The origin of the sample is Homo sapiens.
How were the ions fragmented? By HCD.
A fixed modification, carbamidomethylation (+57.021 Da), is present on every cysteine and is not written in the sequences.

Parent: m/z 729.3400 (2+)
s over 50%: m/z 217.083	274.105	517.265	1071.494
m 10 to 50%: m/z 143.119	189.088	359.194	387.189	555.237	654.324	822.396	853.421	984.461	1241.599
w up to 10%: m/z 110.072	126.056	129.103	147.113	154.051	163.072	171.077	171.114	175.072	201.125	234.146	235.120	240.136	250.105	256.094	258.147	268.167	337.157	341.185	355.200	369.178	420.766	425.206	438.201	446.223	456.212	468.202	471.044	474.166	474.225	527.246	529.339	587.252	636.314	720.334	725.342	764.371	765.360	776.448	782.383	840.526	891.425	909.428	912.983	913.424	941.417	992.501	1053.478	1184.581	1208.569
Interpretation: SEGLSMAQHPGLSSG (0.99)
Modified residues: none
Matched intensity: 84%
Bonds covered: 10 of 14
Protein match: rRNA methyltransferase 1, mitochondrial (MRM1, Q6IN84)
Protein's organism: Homo sapiens
Observed mass: 1456.665 Da
Peak annotations: 274.105 b3+; 1071.494 y11+; 517.265 y6+; 217.083 b2+; 853.421 y9+; 189.088 a2+; 984.461 y10+; 359.194 a4+; 1241.599 y13+; 654.324 y7+; 143.119 internal-GL-CO; 387.189 b4+; 765.360 y8-NH3+; 258.147 internal-GLS; 527.246 y11-H2O++; 782.383 y8+; 636.314 y7-H2O+; 764.371 y8-H2O+; 235.120 internal-HP; 250.105 y3+; 171.114 internal-GL; 1184.581 y12+; 474.225 b5+; 1053.478 y11-H2O+; 163.072 y2+; 456.212 b5-H2O+; 110.072 H immonium; 369.178 b4-H2O+; 175.072 internal-SS; 468.202 internal-MAQH; 256.094 b3-H2O+; 941.417 b9+; 201.125 internal-LS; 1208.569 b12+; 355.200 internal-PGLS; 913.424 a9+; 446.223 a5+; 720.334 prec-H2O++; 240.136 internal-GLS-H2O; 587.252 b6-H2O+; 268.167 internal-PGL